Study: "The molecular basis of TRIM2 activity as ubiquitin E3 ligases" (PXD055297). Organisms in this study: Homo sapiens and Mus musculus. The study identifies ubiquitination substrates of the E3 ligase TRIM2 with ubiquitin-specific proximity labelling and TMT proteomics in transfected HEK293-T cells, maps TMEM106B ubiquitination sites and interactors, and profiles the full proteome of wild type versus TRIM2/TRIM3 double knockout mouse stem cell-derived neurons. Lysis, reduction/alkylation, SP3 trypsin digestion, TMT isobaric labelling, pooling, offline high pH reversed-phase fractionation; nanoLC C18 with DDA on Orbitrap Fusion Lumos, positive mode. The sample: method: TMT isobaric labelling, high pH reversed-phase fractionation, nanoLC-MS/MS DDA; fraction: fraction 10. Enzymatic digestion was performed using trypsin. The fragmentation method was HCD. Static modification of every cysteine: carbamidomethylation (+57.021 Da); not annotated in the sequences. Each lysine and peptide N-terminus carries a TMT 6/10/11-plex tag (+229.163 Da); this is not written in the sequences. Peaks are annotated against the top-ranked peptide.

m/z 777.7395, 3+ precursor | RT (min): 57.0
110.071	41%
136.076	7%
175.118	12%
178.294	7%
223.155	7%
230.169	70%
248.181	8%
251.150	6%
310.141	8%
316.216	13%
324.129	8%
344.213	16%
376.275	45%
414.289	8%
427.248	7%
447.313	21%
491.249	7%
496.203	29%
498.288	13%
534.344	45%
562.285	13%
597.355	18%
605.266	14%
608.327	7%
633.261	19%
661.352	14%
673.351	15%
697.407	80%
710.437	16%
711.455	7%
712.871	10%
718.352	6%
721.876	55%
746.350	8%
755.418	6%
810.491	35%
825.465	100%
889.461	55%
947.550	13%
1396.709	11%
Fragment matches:
  376.275 y1 +K
  447.313 y2 +A
  534.344 y3 +S
  697.407 y4 +Y
  810.491 y5 +L
  947.550 y6 +H
  673.351 y10²⁺
  721.876 y11²⁺ +P
  344.213 b1 +N
  491.249 b2 +M[Oxidation]
  562.285 b3 +A
  661.352 b4 +V
  889.461 b6 +LD
  712.871 y11-H2O²⁺
  427.248 b2-CH4SO
  498.288 b3-CH4SO
  597.355 b4-CH4SO
  710.437 b5-CH4SO
  825.465 b6-CH4SO
  316.216 a1
  223.155 internal HL-CO
  251.150 internal HL
  310.141 internal DPP
  324.129 internal ADH
  496.203 internal PPDAD
  633.261 internal PPDADH
  110.071 Imm-H
  136.076 Imm-Y
  230.169 intact tag
Hits: {"NM[Oxidation]AVLDPPDADHLYSAK": "confident"}
Modifications: oxidation on M2
Precursor error: -0.7 ppm
Intensity explained: 89%
Bonds covered: 12 of 16
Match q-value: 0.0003
Protein: Cell division cycle and apoptosis regulator protein 1 (Ccar1, Q8CH18)
Taxon: Mus musculus
Residues whose order the peaks leave open: L5-D6, P8-D11